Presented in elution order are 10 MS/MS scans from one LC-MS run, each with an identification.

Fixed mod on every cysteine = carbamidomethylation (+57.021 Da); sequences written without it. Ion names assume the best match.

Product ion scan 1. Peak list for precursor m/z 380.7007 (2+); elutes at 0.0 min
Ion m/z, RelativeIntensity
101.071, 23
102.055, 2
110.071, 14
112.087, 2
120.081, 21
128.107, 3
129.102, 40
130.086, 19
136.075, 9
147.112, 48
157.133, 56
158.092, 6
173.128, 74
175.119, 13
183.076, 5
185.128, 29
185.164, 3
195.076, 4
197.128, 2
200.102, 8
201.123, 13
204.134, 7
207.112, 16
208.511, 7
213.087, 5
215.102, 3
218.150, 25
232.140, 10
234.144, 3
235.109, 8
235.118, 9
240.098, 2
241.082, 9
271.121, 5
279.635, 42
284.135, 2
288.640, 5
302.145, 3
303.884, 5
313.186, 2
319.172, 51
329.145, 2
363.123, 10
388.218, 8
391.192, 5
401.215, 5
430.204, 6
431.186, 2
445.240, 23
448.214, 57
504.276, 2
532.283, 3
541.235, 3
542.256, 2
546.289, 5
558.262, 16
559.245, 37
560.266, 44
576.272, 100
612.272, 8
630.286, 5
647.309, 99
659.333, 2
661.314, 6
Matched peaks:
- y1 +R, 175.12
- y2 +G, 232.14
- y3 +S, 319.17
- y4 +E, 448.21
- y5 +Q, 576.27
- y5^2, 288.64
- y6 +A, 647.31
- b2 +LA, 185.13
- b3 +Q, 313.19
- y1-NH3, 158.09
- y3-NH3, 302.15
- y4-H2O, 430.20
- y4-NH3, 431.19
- y5-H2O, 558.26
- y5-NH3, 559.25
- y5-H2O^2, 279.64
- y6-NH3, 630.29
- a2, 157.13
- int AQ, 200.10
- int AQE, 329.15
- imm Q, 101.07
- imm E, 102.06
- imm R-NH3, 112.09
Proposed sequence: LAQESGR (0.99)
Formula: C30H53N11O12; Calculated monoisotopic mass: 759.3875 Da; Precursor error: -0.9 ppm; Explained intensity: 54%; Cleavages seen: 6 of 6; Source protein: Isocitrate dehydrogenase [NAD] subunit gamma, mitochondrial (IDH3G, P51553); Measured neutral mass: 759.387 Da
Probably mixed in: TVDGPSGK [z=2] - y1 147.11, b2 201.12, y2 204.13, y4 388.22, y5 445.24, y6 560.27, y7 659.33

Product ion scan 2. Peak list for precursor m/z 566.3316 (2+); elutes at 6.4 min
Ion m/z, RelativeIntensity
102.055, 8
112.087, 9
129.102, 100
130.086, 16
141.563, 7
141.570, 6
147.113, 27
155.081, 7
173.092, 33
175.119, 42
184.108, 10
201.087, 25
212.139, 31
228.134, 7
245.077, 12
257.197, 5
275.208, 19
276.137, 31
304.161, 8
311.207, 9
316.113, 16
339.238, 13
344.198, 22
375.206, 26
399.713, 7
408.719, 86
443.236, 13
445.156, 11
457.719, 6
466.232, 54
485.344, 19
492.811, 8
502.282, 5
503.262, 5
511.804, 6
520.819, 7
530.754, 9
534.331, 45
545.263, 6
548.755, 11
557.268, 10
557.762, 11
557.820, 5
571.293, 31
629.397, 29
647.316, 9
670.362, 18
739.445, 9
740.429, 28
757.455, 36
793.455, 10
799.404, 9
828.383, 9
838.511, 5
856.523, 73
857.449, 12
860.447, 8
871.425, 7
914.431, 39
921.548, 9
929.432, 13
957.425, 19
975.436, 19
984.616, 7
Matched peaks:
- y1 +K, 147.11
- y2 +K, 275.21
- y4 +PL, 485.34
- y6 +GS, 629.40
- y7 +Q, 757.46
- y8 +V, 856.52
- y9 +K, 984.62
- y9^2, 492.81
- b2 +M[+15.9949]K, 276.14
- b3 +V, 375.21
- b4 +Q, 503.26
- b6 +GS, 647.32
- b8 +PL, 857.45
- y1-H2O, 129.10
- y1-NH3, 130.09
- y2-H2O, 257.20
- y7-H2O, 739.45
- y7-NH3, 740.43
- y8-H2O, 838.51
- b2-CH4SO, 212.14
- b3-CH4SO, 311.21
- b8-CH4SO, 793.46
- b9-CH4SO, 921.55
- prec-CH4SO^2, 534.33
- prec-NH3^2, 557.82
- int PLK, 339.24
Proposed sequence: M[+15.9949]KVQGSPLKK (0.99)
Formula: C49H90N14O14S; Calculated monoisotopic mass: 1130.6482 Da; Precursor error: +0.4 ppm; Explained intensity: 48%; Cleavages seen: 7 of 9; Source protein: A-kinase anchor protein 12 (AKAP12, Q02952); Measured neutral mass: 1130.649 Da
Probably mixed in: AEDEVQRER [z=2] - y1 175.12, b2 201.09, y2 304.16, b3 316.11, b4 445.16, b7 828.38, b8 957.43

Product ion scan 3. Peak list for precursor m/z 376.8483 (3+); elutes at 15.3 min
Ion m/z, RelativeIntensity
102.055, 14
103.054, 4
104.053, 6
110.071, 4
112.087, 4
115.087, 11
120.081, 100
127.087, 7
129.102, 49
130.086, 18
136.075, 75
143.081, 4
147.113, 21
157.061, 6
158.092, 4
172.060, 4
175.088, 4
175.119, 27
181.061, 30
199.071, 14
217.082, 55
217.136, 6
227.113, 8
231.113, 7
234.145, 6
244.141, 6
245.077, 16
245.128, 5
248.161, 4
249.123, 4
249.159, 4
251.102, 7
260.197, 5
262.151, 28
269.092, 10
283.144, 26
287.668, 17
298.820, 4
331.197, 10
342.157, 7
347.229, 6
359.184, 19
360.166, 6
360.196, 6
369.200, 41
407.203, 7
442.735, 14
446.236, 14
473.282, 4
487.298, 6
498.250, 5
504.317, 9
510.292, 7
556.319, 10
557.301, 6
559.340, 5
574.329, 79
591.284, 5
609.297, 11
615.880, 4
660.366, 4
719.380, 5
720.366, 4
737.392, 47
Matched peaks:
- y1 +K, 147.11
- y2 +S, 234.15
- y3 +P, 331.20
- y4 +R, 487.30
- y5 +S, 574.33
- y5^2, 287.67
- y6 +Y, 737.39
- y6^2, 369.20
- y7^2 +F, 442.74
- b2 +DE, 245.08
- y1-H2O, 129.10
- y1-NH3, 130.09
- y5-H2O, 556.32
- y5-NH3, 557.30
- y6-H2O, 719.38
- y6-NH3, 720.37
- y6-H2O^2, 360.20
- y8-H2O^2, 498.25
- a2, 217.08
- int SR, 244.14
- int YS, 251.10
- int YSR, 407.20
- imm E, 102.06
- imm R-NH3, 112.09
- imm F, 120.08
- imm Y, 136.08
Proposed sequence: DEFYSRPSK (0.99)
Formula: C50H73N13O17; Calculated monoisotopic mass: 1127.5247 Da; Precursor error: -1.5 ppm; Explained intensity: 65%; Cleavages seen: 7 of 8; Source protein: Transport and Golgi organization protein 2 homolog (TANGO2, Q6ICL3); Measured neutral mass: 1127.523 Da

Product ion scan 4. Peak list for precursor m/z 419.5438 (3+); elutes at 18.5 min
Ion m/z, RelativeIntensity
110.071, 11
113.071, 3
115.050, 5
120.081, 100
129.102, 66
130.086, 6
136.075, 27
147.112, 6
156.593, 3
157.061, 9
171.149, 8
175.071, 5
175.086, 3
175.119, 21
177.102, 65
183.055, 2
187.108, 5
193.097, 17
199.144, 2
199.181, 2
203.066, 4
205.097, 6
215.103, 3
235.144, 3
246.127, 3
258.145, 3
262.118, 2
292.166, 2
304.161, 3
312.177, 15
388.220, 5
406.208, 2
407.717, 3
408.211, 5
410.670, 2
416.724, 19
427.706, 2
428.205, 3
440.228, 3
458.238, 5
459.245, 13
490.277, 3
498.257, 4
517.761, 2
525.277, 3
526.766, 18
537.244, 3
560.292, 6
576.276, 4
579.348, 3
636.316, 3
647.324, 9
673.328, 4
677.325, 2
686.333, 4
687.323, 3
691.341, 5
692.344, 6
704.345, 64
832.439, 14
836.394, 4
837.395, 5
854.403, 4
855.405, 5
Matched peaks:
- y1 +R, 175.12
- y2 +H, 312.18
- y2^2, 156.59
- y3 +F, 459.25
- y4 +T, 560.29
- y5 +S, 647.32
- y6 +G, 704.35
- y7 +K, 832.44
- y7^2, 416.72
- y8^2 +Y, 498.26
- y9^2 +G, 526.77
- b2 +GF, 205.10
- b3 +G, 262.12
- y6-H2O, 686.33
- y6-NH3, 687.32
- y7-H2O^2, 407.72
- y7-NH3^2, 408.21
- y9-H2O^2, 517.76
- a2, 177.10
- int YK, 292.17
- int GYKG, 406.21
- imm H, 110.07
- imm F, 120.08
- imm Y, 136.08
Proposed sequence: GFGYKGSTFHR (0.99)
Formula: C58H81N17O15; Calculated monoisotopic mass: 1255.6098 Da; Precursor error: -0.2 ppm; Explained intensity: 64%; Cleavages seen: 9 of 10; Source protein: Peptidyl-prolyl cis-trans isomerase F, mitochondrial (PPIF, P30405); Measured neutral mass: 1255.610 Da

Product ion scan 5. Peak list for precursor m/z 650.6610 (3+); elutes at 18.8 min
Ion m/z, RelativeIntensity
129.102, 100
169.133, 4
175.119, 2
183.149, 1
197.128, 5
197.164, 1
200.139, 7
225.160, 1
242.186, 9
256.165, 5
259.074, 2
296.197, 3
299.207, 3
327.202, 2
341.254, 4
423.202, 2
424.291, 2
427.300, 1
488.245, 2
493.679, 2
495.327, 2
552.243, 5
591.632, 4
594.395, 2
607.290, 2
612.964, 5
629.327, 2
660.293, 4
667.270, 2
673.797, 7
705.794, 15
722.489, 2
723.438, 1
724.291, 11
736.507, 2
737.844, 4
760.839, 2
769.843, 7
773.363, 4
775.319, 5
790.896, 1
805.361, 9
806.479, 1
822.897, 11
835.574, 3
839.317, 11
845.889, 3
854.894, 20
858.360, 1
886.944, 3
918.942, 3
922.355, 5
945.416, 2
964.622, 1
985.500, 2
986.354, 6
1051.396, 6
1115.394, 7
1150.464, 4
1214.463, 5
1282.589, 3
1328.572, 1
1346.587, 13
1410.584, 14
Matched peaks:
- y1 +R, 175.12
- y3 +M[+15.9949]T, 423.20
- y4 +E, 552.24
- y5 +D, 667.27
- y6 +G, 724.29
- y7 +D, 839.32
- y8 +M[+15.9949], 986.35
- y8^2, 493.68
- y9 +E, 1115.39
- y10 +V, 1214.46
- y12 +PV, 1410.58
- y12^2, 705.79
- y13^2 +K, 769.84
- y14^2 +A, 805.36
- y15^2 +V, 854.89
- y16^2 +K, 918.94
- y16^3, 612.96
- b2 +IK, 242.19
- b3 +V, 341.25
- b7, 736.51
- b8 +V, 835.57
- b9 +E, 964.62
- y4-CH4SO, 488.25
- y6-CH4SO, 660.29
- y7-CH4SO, 775.32
- y8-CH4SO, 922.36
- y9-CH4SO, 1051.40
- y10-CH4SO, 1150.46
- y12-CH4SO, 1346.59
- y12-CH4SO^2, 673.80
- y13-CH4SO^2, 737.84
- y13-H2O^2, 760.84
- y14-CH4SO^2, 773.36
- y15-CH4SO^2, 822.90
- y15-H2O^2, 845.89
- y16-CH4SO^2, 886.94
- b2-NH3, 225.16
- prec-CH4SO^3, 629.33
- int PVV, 296.20
- int KVA, 299.21
- int KPVV, 424.29
- int KVAK, 427.30
Proposed sequence: IKVAKPVVEM[+15.9949]DGDEM[+15.9949]TR (0.99)
Formula: C81H140N22O29S2; Calculated monoisotopic mass: 1948.9598 Da; Precursor error: +0.7 ppm; Explained intensity: 60%; Cleavages seen: 14 of 16; Source protein: Isocitrate dehydrogenase [NADP], mitochondrial (IDH2, P48735); Measured neutral mass: 1948.961 Da

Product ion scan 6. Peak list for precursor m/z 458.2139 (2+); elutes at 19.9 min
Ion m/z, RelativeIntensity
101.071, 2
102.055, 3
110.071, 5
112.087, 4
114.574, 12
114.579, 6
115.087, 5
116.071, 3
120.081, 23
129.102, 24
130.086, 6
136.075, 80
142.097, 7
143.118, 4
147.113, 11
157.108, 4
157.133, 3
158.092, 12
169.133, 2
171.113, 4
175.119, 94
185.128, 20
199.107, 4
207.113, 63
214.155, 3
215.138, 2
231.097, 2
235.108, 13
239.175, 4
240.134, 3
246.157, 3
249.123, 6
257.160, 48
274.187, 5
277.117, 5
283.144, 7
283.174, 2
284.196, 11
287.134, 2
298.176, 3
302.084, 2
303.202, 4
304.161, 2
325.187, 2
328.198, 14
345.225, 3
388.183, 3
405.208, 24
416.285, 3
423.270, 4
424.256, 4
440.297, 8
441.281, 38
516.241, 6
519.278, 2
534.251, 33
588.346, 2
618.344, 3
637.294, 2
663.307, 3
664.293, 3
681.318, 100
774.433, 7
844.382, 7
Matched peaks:
- y1 +R, 175.12
- y2 +E, 304.16
- y3 +T, 405.21
- y4 +E, 534.25
- y5 +F, 681.32
- y6 +Y, 844.38
- b2 +AY, 235.11
- y1-H2O, 157.11
- y1-NH3, 158.09
- y2-NH3, 287.13
- y3-NH3, 388.18
- y4-H2O, 516.24
- y5-H2O, 663.31
- y5-NH3, 664.29
- a2, 207.11
- int ET, 231.10
- int FE-CO, 249.12
- int FE, 277.12
- imm E, 102.06
- imm R-NH3, 112.09
- imm F, 120.08
- imm Y, 136.08
Proposed sequence: AYFETER (0.99)
Formula: C41H58N10O14; Calculated monoisotopic mass: 914.4134 Da; Precursor error: -0.2 ppm; Explained intensity: 62%; Cleavages seen: 6 of 6; Source protein: Eukaryotic peptide chain release factor GTP-binding subunit ERF3B (GSPT2, Q8IYD1); Measured neutral mass: 914.413 Da

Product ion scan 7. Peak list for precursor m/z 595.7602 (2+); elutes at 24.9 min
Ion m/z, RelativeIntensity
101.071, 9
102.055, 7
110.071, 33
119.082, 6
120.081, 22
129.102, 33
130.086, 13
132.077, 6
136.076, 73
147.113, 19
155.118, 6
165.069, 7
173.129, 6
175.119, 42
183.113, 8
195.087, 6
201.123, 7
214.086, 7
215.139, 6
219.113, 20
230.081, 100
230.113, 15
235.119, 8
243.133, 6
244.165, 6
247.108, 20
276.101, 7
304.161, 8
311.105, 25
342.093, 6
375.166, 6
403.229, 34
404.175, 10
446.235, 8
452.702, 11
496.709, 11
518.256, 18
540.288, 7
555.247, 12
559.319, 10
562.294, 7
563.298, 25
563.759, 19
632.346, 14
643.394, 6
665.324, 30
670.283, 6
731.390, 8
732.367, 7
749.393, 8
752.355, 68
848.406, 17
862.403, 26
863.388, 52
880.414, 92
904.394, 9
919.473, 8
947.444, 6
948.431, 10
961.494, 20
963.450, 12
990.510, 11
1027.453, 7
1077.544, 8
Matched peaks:
- y1 +R, 175.12
- y2 +E, 304.16
- y3 +V, 403.23
- y4 +D, 518.26
- y5 +F, 665.32
- y6 +S, 752.36
- y7 +Q, 880.41
- y8 +M[+15.9949], 1027.45
- b2 +YM[+15.9949], 311.11
- y7-H2O, 862.40
- y7-NH3, 863.39
- y8-CH4SO, 963.45
- b2-CH4SO, 247.11
- b3-CH4SO, 375.17
- prec-CH4SO^2, 563.76
- int M[+15.9949]Q, 276.10
- imm Q, 101.07
- imm E, 102.06
- imm F, 120.08
- imm Y, 136.08
Proposed sequence: YM[+15.9949]QSFDVER (0.99)
Formula: C51H75N13O18S; Calculated monoisotopic mass: 1189.5074 Da; Precursor error: -1.3 ppm; Explained intensity: 51%; Cleavages seen: 8 of 8; Source protein: Peroxisomal acyl-coenzyme A oxidase 2 (ACOX2, Q99424); Measured neutral mass: 1189.506 Da
Probably mixed in: LSASTASELSPK [z=2] - y1 147.11, b2 201.12, y2 244.17, y7 731.39, y9 919.47, y10 990.51, y11 1077.54

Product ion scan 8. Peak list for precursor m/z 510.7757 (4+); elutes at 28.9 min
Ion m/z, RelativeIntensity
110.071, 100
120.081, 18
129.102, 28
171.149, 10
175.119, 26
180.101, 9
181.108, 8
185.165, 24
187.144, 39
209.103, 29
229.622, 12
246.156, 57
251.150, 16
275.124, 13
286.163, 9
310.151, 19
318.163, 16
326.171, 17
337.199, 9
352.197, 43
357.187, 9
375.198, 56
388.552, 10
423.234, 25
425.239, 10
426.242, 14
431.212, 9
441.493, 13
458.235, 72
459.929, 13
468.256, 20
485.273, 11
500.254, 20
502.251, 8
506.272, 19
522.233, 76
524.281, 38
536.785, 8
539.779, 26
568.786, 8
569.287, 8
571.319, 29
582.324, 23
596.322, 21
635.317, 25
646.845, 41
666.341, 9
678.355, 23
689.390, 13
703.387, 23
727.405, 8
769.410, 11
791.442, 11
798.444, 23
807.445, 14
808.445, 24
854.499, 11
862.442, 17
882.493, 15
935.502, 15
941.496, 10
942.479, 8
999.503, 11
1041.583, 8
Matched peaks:
- y1 +R, 175.12
- y2 +A, 246.16
- y3 +E, 375.20
- y4 +M[+15.9949], 522.23
- y5 +L, 635.32
- y5^2, 318.16
- y8 +GGI, 862.44
- y9 +H, 999.50
- y9^2, 500.25
- y10^2 +H, 568.79
- y14^3, 506.27
- b3 +TLH, 352.20
- b4 +A, 423.23
- b5 +T, 524.28
- b7 +PG, 678.36
- b8 +I, 791.44
- b10 +LH, 1041.58
- b13^2 +HGG, 646.85
- b14^2 +I, 703.39
- y3-H2O, 357.19
- y4-CH4SO, 458.24
- y5-CH4SO, 571.32
- y5-CH4SO^2, 286.16
- y8-CH4SO, 798.44
- y9-CH4SO, 935.50
- y9-CH4SO^2, 468.26
- y10-CH4SO^2, 536.79
- a2, 187.14
- int HA-CO, 181.11
- int HA, 209.10
- int LH, 251.15
- int HH, 275.12
- int HAT, 310.15
- imm H, 110.07
- y10^2 isotope, 569.29
Proposed sequence: TLHATPGILHHGGILM[+15.9949]EAR (0.99)
Formula: C89H146N28O25S; Calculated monoisotopic mass: 2039.0735 Da; Precursor error: +0.1 ppm; Explained intensity: 70%; Cleavages seen: 14 of 18; Source protein: Xin actin-binding repeat-containing protein 1 (XIRP1, Q702N8); Measured neutral mass: 2039.074 Da

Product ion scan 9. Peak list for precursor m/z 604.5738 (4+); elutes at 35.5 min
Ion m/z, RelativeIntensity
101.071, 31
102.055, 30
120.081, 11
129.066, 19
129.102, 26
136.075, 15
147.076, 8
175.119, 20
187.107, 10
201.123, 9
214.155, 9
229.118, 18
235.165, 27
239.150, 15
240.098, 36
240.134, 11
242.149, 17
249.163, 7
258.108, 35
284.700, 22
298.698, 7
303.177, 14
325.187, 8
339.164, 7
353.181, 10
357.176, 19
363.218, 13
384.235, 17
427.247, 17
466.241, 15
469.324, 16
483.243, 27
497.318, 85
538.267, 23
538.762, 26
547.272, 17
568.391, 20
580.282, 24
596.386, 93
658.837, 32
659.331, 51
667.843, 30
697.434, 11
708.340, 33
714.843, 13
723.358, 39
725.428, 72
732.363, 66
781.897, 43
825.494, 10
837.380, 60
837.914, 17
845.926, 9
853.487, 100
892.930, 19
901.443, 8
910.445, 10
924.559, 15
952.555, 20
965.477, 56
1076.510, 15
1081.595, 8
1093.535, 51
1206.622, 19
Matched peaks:
- y1 +R, 175.12
- y2 +Q, 303.18
- y3 +Y, 466.24
- y4 +N, 580.28
- y5 +Q, 708.34
- y6 +E, 837.38
- y7 +K, 965.48
- y7^2, 483.24
- y8 +Q, 1093.54
- y8^2, 547.27
- y9 +I, 1206.62
- y10^2 +Q, 667.84
- y11^2 +E, 732.36
- y12^2 +V, 781.90
- y13^2 +Q, 845.93
- y14^2 +E, 910.45
- b3 +VRQ, 384.24
- b4 +L, 497.32
- b4^2, 249.16
- b5 +V, 596.39
- b5^2, 298.70
- b6 +E, 725.43
- b6^2, 363.22
- b7 +Q, 853.49
- b7^2, 427.25
- b8 +V, 952.56
- b9 +E, 1081.60
- y8-NH3, 1076.51
- y8-H2O^2, 538.27
- y8-NH3^2, 538.76
- y10-H2O^2, 658.84
- y10-NH3^2, 659.33
- y11-H2O^2, 723.36
- y14-H2O^2, 901.44
- b2-NH3, 239.15
- b2-NH3^2, 120.08
- a4, 469.32
- a5, 568.39
- a6, 697.43
- a7, 825.49
- a8, 924.56
- int VE-CO, 201.12
- int QL-CO, 214.16
- int VE, 229.12
- int EQ-H2O, 240.10
- int QL, 242.15
- int EQ, 258.11
- int VEQ-H2O, 339.16
- int VEQ, 357.18
- imm Q, 101.07
- imm E, 102.06
- imm Y, 136.08
Proposed sequence: VRQLVEQVEQIQKEQNYQR (0.99)
Formula: C103H171N33O34; Calculated monoisotopic mass: 2414.2666 Da; Precursor error: -0.2 ppm; Explained intensity: 88%; Cleavages seen: 16 of 18; Source protein: Transmembrane emp24 domain-containing protein 9 (TMED9, Q9BVK6); Measured neutral mass: 2414.266 Da

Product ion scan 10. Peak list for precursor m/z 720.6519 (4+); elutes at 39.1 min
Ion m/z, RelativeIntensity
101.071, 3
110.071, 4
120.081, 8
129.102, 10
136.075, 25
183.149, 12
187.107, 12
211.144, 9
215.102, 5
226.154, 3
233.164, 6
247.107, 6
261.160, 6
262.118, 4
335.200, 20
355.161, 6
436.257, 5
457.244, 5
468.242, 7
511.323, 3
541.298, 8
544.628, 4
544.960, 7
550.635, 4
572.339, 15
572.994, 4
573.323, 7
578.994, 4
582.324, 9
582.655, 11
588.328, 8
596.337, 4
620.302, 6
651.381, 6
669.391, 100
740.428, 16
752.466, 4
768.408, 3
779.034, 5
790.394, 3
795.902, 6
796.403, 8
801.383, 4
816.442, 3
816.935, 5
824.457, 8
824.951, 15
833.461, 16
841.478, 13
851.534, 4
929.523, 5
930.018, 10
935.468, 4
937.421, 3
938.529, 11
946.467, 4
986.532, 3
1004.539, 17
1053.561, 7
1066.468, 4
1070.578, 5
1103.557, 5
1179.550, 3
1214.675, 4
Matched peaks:
- y5, 572.34
- y6 +P, 669.39
- y6^2, 335.20
- y7 +A, 740.43
- y8 +T, 841.48
- y9 +Y, 1004.54
- y11 +PI, 1214.68
- b9, 1070.58
- b14^2, 833.46
- b15^3 +P, 588.33
- b16^2 +I, 938.53
- y1-H2O, 129.10
- y6-H2O, 651.38
- y8-NH3, 824.46
- y9-H2O, 986.53
- b9-NH3, 1053.56
- b13-NH3^2, 768.41
- b14-NH3^2, 824.95
- b16-H2O^2, 929.52
- b16-NH3^2, 930.02
- a1, 101.07
- int LP-CO, 183.15
- int LP, 211.14
- int KP, 226.15
- int PEQ, 355.16
- int PPLQ, 436.26
- int PEQL, 468.24
- imm Y, 136.08
Proposed sequence: QEESKKQLVKPEQLPIYTAPPLQSK (0.90)
Formula: C130H215N33O40; Calculated monoisotopic mass: 2878.5804 Da; Precursor error: -0.7 ppm; Explained intensity: 65%; Cleavages seen: 8 of 24; Source protein: MICOS complex subunit MIC27 (APOOL, Q6UXV4); Measured neutral mass: 2878.578 Da

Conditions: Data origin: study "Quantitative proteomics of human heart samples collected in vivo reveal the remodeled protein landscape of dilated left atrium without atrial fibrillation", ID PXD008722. Taxonomy: Homo sapiens. Experimental condition: material: right atrium biopsy; clinical group: mitral valve regurgitation; fraction: 3. Proteolytic enzyme: trypsin. Data were collected with HCD fragmentation on Q Exactive.